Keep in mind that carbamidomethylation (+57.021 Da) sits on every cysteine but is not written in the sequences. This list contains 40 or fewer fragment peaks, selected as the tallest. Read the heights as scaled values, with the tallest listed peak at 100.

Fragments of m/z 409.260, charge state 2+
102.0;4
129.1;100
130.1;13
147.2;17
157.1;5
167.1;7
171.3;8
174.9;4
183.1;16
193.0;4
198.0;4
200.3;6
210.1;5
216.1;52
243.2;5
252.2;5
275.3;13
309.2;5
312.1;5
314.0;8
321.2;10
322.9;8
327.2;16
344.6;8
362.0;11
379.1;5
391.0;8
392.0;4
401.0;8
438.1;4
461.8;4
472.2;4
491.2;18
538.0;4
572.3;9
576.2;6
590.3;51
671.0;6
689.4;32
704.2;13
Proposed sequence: KVVESKK (99%)
PTMs: none
Molecular formula: C36H68N10O11
Backbone bonds with an ion: 6 of 6
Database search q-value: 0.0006
Measured neutral mass: 816.505 Da
Order not shown by the fragments: none
Interpreted peaks:
129.1	y1-H2O
147.2	y1
200.3	a2
210.1	b2-H2O
275.3	y2
309.2	b3-H2O
327.2	b3
362.0	y3
401.0	parent-NH3++
438.1	b4-H2O
491.2	y4
572.3	y5-H2O
590.3	y5
689.4	y6

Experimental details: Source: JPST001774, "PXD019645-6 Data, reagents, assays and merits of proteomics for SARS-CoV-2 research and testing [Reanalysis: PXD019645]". The protease used was trypsin. Tandem mass spectra were obtained on Orbitrap Fusion Lumos. The fragment scans are low resolution (about ±0.5 m/z).